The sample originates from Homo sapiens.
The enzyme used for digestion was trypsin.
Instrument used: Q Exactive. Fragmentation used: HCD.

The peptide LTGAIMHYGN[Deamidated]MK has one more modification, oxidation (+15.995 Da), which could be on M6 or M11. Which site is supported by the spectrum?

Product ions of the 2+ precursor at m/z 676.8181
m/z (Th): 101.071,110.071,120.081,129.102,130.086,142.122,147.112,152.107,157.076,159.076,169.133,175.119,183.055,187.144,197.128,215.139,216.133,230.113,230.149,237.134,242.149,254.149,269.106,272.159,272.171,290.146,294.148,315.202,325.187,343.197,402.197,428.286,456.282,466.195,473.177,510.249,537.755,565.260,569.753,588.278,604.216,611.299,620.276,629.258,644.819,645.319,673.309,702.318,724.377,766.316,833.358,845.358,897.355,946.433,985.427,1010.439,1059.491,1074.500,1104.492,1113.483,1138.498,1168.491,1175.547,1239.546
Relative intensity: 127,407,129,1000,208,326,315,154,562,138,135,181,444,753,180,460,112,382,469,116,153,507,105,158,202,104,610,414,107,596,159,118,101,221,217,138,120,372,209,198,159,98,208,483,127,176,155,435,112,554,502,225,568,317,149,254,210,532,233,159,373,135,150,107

M11 bears the modification, and the peptide is LTGAIMHYGN[Deamidated]M[Oxidation]K. Localization to M11 is in line with y2 at 294.148, y5 at 629.258 and y6 at 766.316; localization to M6 is not.

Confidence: high
Fragment annotation: 110.07: imm. H; 129.10: y1-18; 130.09: y1-17; 147.11: y1; 159.08: int. TG; 187.14: a2; 197.13: b2-18; 215.14: b2; 230.11: int. TGA; 230.15: y2-64; 242.15: int. GAI; 254.15: b3-18; 269.11: int. MH; 272.16: b3; 294.15: y2; 315.20: a4; 325.19: b4-18; 343.20: b4; 402.20: y4-64; 428.29: a5; 456.28: b5; 466.20: y4; 473.18: int. HYGN[Deamidated]; 537.76: y10-64^2; 565.26: y5-64; 569.75: y10^2; 588.28: y11-64^2; 620.28: y11^2; 629.26: y5; 644.82: precursor-64^2; 645.32: precursor-64^2 M+1; 702.32: y6-64; 724.38: b7; 766.32: y6; 833.36: y7-64; 897.36: y7; 1010.44: y8; 1059.49: b10; 1074.50: y10-64; 1138.50: y10; 1175.55: y11-64; 1239.55: y11